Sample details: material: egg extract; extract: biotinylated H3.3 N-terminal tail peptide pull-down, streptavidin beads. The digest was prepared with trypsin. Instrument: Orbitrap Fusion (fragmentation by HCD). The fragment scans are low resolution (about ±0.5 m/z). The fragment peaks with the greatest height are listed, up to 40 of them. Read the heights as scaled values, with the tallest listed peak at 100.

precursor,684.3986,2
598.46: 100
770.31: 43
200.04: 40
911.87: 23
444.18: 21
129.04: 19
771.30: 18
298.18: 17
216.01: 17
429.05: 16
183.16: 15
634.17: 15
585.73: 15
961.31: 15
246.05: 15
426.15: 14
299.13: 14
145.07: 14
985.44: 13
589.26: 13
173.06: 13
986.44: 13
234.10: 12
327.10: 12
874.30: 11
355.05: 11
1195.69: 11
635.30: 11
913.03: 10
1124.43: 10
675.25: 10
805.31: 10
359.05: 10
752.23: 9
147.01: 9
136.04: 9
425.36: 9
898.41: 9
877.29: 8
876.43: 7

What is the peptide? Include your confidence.
- TAPLSKPSAAPLSK, near certain

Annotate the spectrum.
y12^2+ or b6 598.46; y8 770.31; y4 444.18; y1-H2O 129.04; y8 M+1 771.30; y2-H2O 216.01; y13^2+ 634.17; y4-H2O 426.15; a2 145.07; y10 985.44; b2 173.06; y2 234.10; a4 355.05; y12 1195.69; p-H2O^2+ 675.25; y1 147.01; y9 898.41

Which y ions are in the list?
y1, y2, y4, y8, y9, y10, y12 and y13.

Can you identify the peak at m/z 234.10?
The signal at m/z 234.10 corresponds to y2, namely the last 2 residues (SK), charge 1+.

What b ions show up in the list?
b2.

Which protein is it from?
Microtubule-associated protein (map4.S, A0A8J1L2M5), residues 1965 to 1978; number of other genes with the same peptide: 1.